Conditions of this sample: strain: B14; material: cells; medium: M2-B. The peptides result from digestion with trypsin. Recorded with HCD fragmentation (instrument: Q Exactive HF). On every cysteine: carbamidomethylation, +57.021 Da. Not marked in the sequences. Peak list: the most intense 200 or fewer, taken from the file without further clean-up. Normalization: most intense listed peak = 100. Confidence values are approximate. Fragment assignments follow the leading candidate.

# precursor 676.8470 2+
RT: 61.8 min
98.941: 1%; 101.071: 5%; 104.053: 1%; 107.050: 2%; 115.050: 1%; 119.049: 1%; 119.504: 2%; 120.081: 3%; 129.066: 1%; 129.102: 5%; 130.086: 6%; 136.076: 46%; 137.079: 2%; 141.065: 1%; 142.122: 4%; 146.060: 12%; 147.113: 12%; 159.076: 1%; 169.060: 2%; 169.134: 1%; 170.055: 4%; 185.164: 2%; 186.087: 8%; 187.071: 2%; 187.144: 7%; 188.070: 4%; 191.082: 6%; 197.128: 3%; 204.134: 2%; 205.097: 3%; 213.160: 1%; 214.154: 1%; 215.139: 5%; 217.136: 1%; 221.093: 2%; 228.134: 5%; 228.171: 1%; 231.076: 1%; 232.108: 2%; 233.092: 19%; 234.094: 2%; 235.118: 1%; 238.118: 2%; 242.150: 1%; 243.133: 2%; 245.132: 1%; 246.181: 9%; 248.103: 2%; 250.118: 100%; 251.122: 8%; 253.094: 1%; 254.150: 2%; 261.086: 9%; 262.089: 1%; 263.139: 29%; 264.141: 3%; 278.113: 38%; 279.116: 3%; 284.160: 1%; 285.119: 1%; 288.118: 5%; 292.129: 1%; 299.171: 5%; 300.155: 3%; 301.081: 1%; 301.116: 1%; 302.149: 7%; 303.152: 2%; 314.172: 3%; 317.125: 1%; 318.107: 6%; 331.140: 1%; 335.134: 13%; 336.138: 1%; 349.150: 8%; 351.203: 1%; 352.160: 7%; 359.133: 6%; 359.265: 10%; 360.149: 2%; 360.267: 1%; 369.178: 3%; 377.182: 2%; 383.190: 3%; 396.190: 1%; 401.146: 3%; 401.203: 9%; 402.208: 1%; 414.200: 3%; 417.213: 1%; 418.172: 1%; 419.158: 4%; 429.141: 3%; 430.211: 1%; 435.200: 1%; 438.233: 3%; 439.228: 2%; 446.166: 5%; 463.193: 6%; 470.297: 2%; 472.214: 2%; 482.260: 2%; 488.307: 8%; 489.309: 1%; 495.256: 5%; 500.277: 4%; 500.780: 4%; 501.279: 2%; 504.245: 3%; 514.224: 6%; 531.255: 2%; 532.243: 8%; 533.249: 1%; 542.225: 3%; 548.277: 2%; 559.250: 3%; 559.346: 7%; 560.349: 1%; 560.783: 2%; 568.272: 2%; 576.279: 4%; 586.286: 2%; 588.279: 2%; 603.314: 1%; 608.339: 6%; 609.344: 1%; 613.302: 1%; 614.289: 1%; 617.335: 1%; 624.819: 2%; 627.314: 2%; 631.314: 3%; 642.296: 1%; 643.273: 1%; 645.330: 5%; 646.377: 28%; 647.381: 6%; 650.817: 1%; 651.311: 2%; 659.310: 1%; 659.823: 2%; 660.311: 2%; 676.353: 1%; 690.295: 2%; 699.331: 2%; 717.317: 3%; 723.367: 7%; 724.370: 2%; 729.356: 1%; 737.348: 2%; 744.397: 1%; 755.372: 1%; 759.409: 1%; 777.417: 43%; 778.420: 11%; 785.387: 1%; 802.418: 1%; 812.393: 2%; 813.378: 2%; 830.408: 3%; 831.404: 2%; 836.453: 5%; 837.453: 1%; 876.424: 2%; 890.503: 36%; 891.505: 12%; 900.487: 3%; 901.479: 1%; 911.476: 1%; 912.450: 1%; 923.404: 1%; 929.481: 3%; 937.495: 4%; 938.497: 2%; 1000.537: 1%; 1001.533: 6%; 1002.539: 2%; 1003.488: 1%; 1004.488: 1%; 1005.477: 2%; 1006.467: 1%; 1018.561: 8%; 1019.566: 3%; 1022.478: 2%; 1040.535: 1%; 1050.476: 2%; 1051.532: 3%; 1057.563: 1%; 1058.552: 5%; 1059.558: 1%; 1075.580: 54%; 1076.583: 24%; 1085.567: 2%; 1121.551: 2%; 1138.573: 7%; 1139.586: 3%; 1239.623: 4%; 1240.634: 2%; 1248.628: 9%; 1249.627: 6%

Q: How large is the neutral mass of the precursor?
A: 1351.679 Da, from (m/z − 1.00728) × 2.

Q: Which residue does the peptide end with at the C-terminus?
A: That is lysine (K).

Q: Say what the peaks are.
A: 147.113 -> y1; 246.181 -> y2; 359.265 -> y3; 488.307 -> y4; 559.346 -> y5; 646.377 -> y6; 777.417 -> y7; 890.503 -> y8; 1018.561 -> y9; 1075.580 -> y10; 278.113 -> b2; 335.134 -> b3; 463.193 -> b4; 576.279 -> b5; 129.102 -> y1-H2O; 130.086 -> y1-NH3; 228.171 -> y2-H2O; 470.297 -> y4-H2O; 759.409 -> y7-H2O; 1001.533 -> y9-NH3; 1057.563 -> y10-H2O; 1058.552 -> y10-NH3; 261.086 -> b2-NH3; 317.125 -> b3-H2O; 318.107 -> b3-NH3; 446.166 -> b4-NH3; 559.250 -> b5-NH3; 690.295 -> b6-NH3; 250.118 -> a2; 435.200 -> a4; 141.065 -> SA-H2O internal; 159.076 -> SA internal; 185.164 -> LV-CO internal; 186.087 -> GQ internal; 213.160 -> LV internal; 214.154 -> QL-CO internal; 217.136 -> LM-CO internal; 221.093 -> YG internal; 242.150 -> QL internal; 243.133 -> EL internal; 245.132 -> LM internal; 288.118 -> SAE internal; 299.171 -> GQL internal; 314.172 -> AEL internal; 349.150 -> YGQ internal; 401.203 -> SAEL internal; 419.158 -> MSAE internal; 430.211 -> GQLM internal; 101.071 -> immonium Q; 104.053 -> immonium M; 136.076 -> immonium Y; 137.079 -> immonium Y isotope; 251.122 -> a2 isotope; 262.089 -> b2-NH3 isotope; 279.116 -> b2 isotope; 336.138 -> b3 isotope; 360.267 -> y3 isotope; 402.208 -> SAEL internal isotope; 489.309 -> y4 isotope; 560.349 -> y5 isotope; 647.381 -> y6 isotope; 778.420 -> y7 isotope; 891.505 -> y8 isotope; 1002.539 -> y9-NH3 isotope; 1019.566 -> y9 isotope; 1059.558 -> y10-NH3 isotope; 1076.583 -> y10 isotope

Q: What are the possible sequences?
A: NYGQLMSAELVK
Assignment confidence: 0.99
Probable second peptide in the scan: ITSNTLDLGSFGK/2 at m/z 676.85, with 204.134 -> y2; 215.139 -> b2; 351.203 -> y3; 438.233 -> y4; 495.256 -> y5; 608.339 -> y6; 723.367 -> y7; 836.453 -> y8; 937.495 -> y9; 1138.573 -> y11; 1239.623 -> y12